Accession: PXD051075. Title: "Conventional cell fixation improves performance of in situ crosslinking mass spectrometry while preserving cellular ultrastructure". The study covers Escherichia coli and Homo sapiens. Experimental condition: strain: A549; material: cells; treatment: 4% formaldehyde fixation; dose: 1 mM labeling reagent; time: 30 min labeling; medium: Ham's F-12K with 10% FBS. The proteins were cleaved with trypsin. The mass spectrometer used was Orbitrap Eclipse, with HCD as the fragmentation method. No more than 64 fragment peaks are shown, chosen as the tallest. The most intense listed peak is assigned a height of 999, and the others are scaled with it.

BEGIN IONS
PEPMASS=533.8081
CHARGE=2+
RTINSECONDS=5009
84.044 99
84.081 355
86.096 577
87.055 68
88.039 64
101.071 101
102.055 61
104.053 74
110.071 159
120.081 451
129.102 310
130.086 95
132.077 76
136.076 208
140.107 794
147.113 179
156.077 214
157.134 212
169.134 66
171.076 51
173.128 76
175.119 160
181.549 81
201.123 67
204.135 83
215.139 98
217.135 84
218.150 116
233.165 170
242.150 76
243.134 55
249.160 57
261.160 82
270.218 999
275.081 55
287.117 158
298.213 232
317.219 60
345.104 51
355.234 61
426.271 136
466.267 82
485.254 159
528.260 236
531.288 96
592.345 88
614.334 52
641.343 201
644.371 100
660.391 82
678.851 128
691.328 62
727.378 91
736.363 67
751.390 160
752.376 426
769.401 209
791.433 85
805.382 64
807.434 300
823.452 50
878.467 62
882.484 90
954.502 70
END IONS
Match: K(prop)IQLGK(prop)MH (prob. 90%)
PTMs: propionylation on K1 and propionylation on K6
Elemental formula: C48H83N13O12S
Share of listed intensity explained: 41%
Bond coverage: 6 of 7
Organism: Homo sapiens
Neutral mass: 1065.602 Da
Peak labels: 270.218 -> a2+ | 86.096 -> immonium L/I | 752.376 -> y6-NH3+ | 528.260 -> y4+ | 298.213 -> b2+ | 156.077 -> y1+ | 157.134 -> a1+ | 769.401 -> y6+ | 641.343 -> y5+ | 110.071 -> immonium H | 287.117 -> y2+ | 426.271 -> b3+ | 101.071 -> immonium Q | 84.044 -> immonium Q-NH3 | 882.484 -> y7+ | 104.053 -> immonium M | 355.234 -> int IQL